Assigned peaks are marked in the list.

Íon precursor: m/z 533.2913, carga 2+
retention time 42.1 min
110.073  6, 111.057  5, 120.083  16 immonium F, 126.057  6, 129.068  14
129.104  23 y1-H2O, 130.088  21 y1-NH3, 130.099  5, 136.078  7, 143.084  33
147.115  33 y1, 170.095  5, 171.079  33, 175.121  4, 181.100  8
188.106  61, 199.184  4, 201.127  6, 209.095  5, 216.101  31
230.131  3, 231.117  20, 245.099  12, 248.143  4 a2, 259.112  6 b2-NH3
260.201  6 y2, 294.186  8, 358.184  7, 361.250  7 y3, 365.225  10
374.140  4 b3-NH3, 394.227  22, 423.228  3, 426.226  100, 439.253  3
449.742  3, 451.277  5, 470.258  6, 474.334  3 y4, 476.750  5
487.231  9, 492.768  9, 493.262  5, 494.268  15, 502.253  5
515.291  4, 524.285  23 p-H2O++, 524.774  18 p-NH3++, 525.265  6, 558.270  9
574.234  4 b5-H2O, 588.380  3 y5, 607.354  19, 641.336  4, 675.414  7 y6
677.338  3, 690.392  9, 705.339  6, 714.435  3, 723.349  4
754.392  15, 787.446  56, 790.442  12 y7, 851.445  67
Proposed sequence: QFDSNLTIK
Match probability: 99%
Error: +16.7 ppm; Explained intensity: 22%; Bonds covered: 7 of 8; From protein: Large ribosomal subunit protein uL6 (rplF, A0A1D2LJB4); Position in protein: 37-45; Species: Brochothrix thermosphacta; Precursor neutral mass: 1064.568 Da; Peptide ends: one end was not made by the enzyme

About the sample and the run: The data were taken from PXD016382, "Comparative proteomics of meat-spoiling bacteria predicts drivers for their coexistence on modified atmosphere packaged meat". Sample conditions: material: bacterial cells; medium: meat simulation medium; time: exponential growth phase. The proteins were cleaved with trypsin. How were the spectra acquired? On Q Exactive HF-X, using HCD.